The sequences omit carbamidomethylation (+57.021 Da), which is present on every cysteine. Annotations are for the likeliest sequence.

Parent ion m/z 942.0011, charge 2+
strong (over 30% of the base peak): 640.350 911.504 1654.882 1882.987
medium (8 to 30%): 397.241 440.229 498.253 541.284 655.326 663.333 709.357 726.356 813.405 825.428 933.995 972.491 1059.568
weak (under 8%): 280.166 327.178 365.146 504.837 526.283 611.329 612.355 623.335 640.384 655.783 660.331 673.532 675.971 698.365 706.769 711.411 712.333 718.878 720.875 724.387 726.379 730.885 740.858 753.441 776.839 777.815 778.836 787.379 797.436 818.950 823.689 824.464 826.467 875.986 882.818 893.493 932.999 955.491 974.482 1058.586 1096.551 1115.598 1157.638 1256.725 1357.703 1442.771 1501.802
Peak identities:
- y4, 440.229
- PVTEA internal, 498.253
- b5, 526.283
- y5, 541.284
- y6-17, 623.335
- y6, 640.350
- b6, 655.326
- a7, 698.365
- y14-18(2+), 720.875
- b7, 726.356
- y7, 753.441
- a8, 797.436
- y16-18(2+), 818.950
- y8, 824.464
- b8, 825.428
- y17-17(2+), 875.986
- y9-18, 893.493
- y9, 911.504
- precursor-18(2+), 932.999
- b9, 972.491
- y10, 1058.586
- y11, 1157.638
- y13, 1357.703
- y16, 1654.882
- precursor, 1882.987
Possible sequences:
- DLPVTEAVFSALVTGHAR	99%
Modifications: none
Elemental formula: C84H135N23O26
Calculated monoisotopic mass: 1881.9949 Da
Backbone bonds with an ion: 11 of 17
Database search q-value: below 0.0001
Species: Bos taurus
Measured neutral mass: 1881.988 Da

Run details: The sample is from Bos taurus. Sample conditions: material: pool of 4 embryos; time: blastocyst. Protein digestion was performed with trypsin. Spectra were acquired on timsTOF.